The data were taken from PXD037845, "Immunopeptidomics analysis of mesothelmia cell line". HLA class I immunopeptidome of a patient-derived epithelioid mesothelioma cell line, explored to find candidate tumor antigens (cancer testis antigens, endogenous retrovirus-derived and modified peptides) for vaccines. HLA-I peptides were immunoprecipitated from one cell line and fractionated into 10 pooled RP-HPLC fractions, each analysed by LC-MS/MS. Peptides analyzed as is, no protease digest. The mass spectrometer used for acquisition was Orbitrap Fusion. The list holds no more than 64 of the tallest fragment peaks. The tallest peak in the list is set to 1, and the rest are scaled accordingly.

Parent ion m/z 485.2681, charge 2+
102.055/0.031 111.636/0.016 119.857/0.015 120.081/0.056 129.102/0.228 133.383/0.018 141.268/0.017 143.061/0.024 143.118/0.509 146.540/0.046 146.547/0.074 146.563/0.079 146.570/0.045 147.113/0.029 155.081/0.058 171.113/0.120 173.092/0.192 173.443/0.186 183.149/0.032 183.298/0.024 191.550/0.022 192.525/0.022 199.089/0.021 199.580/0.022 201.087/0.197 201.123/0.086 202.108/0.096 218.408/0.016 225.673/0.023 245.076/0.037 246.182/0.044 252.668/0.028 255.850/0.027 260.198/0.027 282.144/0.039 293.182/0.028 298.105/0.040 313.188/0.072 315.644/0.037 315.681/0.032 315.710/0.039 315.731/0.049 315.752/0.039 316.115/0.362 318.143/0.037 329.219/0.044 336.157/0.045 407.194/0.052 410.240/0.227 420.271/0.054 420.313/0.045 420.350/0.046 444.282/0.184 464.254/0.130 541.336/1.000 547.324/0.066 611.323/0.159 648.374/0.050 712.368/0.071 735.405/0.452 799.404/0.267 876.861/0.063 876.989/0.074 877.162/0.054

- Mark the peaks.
  y2 +KL: 260.198
y4 +PS: 444.282
y5 +P: 541.336
b2 +AE: 201.087
b3 +D: 316.115
y3-H2O: 329.219
b3-H2O: 298.105
a2: 173.092
PPS internal: 282.144
PSK internal: 313.188
PPSK internal: 410.240
immonium E: 102.055

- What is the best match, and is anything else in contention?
  1. AEDIPPSKL (very high, 99%)
Looks chimeric with: AVSTFAM(+15.99)VK [z=2] - y1 147.113, b2 171.113, y2 246.182, y4 464.254, y5 611.323, y6 712.368, y7 799.404